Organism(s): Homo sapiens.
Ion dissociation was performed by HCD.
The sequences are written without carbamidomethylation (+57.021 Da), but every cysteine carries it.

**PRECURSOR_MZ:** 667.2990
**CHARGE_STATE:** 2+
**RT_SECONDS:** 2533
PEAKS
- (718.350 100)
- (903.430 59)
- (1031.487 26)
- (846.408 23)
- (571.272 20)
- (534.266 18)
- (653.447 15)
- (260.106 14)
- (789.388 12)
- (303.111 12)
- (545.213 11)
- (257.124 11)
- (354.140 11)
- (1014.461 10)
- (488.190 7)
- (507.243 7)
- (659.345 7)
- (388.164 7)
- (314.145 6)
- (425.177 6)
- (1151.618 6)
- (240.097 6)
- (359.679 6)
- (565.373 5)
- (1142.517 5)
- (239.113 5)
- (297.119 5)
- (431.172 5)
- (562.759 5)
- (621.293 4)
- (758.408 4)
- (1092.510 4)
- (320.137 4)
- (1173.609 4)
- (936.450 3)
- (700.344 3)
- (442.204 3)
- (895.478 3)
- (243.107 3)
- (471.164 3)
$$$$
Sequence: (carb)-MQQGGAPSPFDR (0.99)
Mods: carbamylation on the N-terminus
Elemental formula: C55H84N18O19S
Bond coverage: 7 of 11
Precursor neutral mass: 1332.583 Da
Assignments: 243.11 -> QGG internal; 257.12 -> QQ internal; 303.11 -> b2; 314.15 -> QQG internal; 359.68 -> y6^2; 431.17 -> b3; 471.16 -> b4-17; 488.19 -> b4; 507.24 -> y10-18^2; 534.27 -> y4; 545.21 -> b5; 571.27 -> y11-18^2; 621.29 -> y5; 700.34 -> y6-18; 718.35 -> y6; 789.39 -> y7; 846.41 -> y8; 903.43 -> y9; 1014.46 -> y10-17; 1031.49 -> y10; 1142.52 -> y11-17